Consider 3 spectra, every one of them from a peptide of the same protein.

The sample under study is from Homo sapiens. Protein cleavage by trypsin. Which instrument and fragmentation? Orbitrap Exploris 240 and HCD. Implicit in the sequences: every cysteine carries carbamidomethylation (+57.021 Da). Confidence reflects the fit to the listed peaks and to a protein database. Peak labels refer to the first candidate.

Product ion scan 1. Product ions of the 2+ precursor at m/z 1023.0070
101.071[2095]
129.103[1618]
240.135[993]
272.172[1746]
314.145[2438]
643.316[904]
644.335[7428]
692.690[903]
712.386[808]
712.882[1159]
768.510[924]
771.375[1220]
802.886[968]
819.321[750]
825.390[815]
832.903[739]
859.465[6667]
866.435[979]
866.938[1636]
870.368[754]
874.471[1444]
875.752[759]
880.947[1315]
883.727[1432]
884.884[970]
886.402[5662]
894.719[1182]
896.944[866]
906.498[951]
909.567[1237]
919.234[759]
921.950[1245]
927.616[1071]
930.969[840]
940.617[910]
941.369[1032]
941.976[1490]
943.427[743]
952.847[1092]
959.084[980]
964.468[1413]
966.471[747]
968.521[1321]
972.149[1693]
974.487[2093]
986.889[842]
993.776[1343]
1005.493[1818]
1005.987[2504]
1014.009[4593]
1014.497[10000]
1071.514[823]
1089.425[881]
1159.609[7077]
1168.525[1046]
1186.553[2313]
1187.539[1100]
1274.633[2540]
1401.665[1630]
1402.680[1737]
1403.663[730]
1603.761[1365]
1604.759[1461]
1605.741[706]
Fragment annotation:
| m/z | ion |
|---|---|
| 101.071 | Imm-Q |
| 272.172 | y(2) |
| 314.145 | b(3) |
| 643.316 | b(6) |
| 644.335 | y(6) |
| 771.375 | b(7) |
| 859.465 | y(8) |
| 866.435 | y(16)++ |
| 866.938 | y(16)++ iso1 |
| 886.402 | b(8) |
| 921.950 | y(17)-NH3++ |
| 943.427 | b(9) |
| 974.487 | y(9) |
| 1014.009 | precursor-H2O++ |
| 1014.497 | precursor-NH3++ |
| 1071.514 | b(10) |
| 1159.609 | y(11) |
| 1168.525 | b(11)-H2O |
| 1186.553 | b(11) |
| 1274.633 | y(12) |
| 1401.665 | b(13) |
| 1402.680 | y(13) |
| 1603.761 | y(15) |
| 1604.759 | y(15) iso1 |
Best candidate: NAQKSNQN[Deamidated]GKDSKPSSTPR
Estimated probability: 0.99

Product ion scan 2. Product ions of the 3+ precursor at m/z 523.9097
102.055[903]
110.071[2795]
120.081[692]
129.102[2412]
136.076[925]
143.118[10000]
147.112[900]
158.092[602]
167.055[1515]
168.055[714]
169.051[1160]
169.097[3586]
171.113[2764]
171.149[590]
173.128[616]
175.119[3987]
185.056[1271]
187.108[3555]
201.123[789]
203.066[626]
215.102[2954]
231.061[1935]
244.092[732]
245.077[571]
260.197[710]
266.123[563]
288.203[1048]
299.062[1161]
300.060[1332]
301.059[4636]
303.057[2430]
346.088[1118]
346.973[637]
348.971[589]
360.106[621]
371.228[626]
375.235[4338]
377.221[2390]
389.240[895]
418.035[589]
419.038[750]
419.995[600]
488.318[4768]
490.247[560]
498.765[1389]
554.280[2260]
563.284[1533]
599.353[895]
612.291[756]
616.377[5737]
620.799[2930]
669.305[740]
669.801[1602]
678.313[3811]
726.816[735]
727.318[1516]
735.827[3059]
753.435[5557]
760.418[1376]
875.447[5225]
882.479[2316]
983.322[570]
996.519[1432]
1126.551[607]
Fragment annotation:
| m/z | ion |
|---|---|
| 102.055 | Imm-E |
| 110.071 | Imm-H |
| 158.092 | y(1)-NH3 |
| 173.128 | LS-CO internal |
| 175.119 | y(1) |
| 187.108 | a(2) |
| 201.123 | LS internal |
| 203.066 | DN[Deamidated]-CO internal |
| 215.102 | b(2) |
| 231.061 | DN[Deamidated] internal |
| 244.092 | EN internal |
| 245.077 | DE internal |
| 266.123 | HQ internal |
| 288.203 | y(2) |
| 346.088 | DN[Deamidated]D internal |
| 360.106 | N[Deamidated]DE internal |
| 375.235 | y(3) |
| 377.221 | y(6)++ |
| 488.318 | y(4) |
| 490.247 | y(8)-NH3++ |
| 498.765 | y(8)++ |
| 554.280 | y(9)-H2O++ |
| 563.284 | y(9)++ |
| 599.353 | y(5)-NH3 |
| 612.291 | y(10)-NH3++ |
| 616.377 | y(5) |
| 620.799 | y(10)++ |
| 669.305 | y(11)-H2O++ |
| 669.801 | y(11)-NH3++ |
| 678.313 | y(11)++ |
| 726.816 | y(12)-H2O++ |
| 727.318 | y(12)-NH3++ |
| 735.827 | y(12)++ |
| 753.435 | y(6) |
| 882.479 | y(7) |
| 996.519 | y(8) |
Best candidate: VDN[Deamidated]DENEHQLSLR
Estimated probability: 0.99

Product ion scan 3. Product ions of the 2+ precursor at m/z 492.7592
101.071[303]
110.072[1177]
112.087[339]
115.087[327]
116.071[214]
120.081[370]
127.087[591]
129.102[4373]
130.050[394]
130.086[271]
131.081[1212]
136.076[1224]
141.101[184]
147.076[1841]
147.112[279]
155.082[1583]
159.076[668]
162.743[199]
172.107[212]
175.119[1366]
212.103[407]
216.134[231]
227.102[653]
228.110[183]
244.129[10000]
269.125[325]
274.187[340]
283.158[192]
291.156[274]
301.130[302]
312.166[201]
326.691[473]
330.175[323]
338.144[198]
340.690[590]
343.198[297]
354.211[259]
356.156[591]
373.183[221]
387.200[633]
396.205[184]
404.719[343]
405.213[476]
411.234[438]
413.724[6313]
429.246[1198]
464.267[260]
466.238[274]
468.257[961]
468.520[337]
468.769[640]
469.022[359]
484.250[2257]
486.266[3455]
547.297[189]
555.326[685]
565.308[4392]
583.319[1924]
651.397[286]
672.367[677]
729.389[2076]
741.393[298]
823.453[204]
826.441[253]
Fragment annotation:
| m/z | ion |
|---|---|
| 101.071 | Imm-Q |
| 127.087 | PG-CO internal |
| 130.050 | y(1)-NH3 |
| 131.081 | a(2) |
| 147.076 | y(1) |
| 155.082 | PG internal |
| 159.076 | b(2) |
| 212.103 | PGG internal |
| 216.134 | SK internal |
| 227.102 | y(2)-NH3 |
| 244.129 | y(2) |
| 269.125 | PGGG internal |
| 330.175 | GGSK internal |
| 343.198 | y(3) |
| 356.156 | PGGGS internal |
| 404.719 | y(9)-H2O++ |
| 405.213 | y(9)-NH3++ |
| 413.724 | y(9)++ |
| 484.250 | precursor-NH3++ |
| 672.367 | y(7) |
| 729.389 | y(8) |
| 741.393 | b(9) |
| 826.441 | y(9) |
Best candidate: SAPGGGSKVPQ
Estimated probability: 0.99

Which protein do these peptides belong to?
Nucleophosmin (NPM1, P06748).

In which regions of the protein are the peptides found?
VDNDENEHQLSLR (33-45), SAPGGGSKVPQ (143-153), NAQKSNQNGKDSKPSSTPR (203-221).

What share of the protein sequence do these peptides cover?
They cover 15% of the protein, 43 of its 294 residues.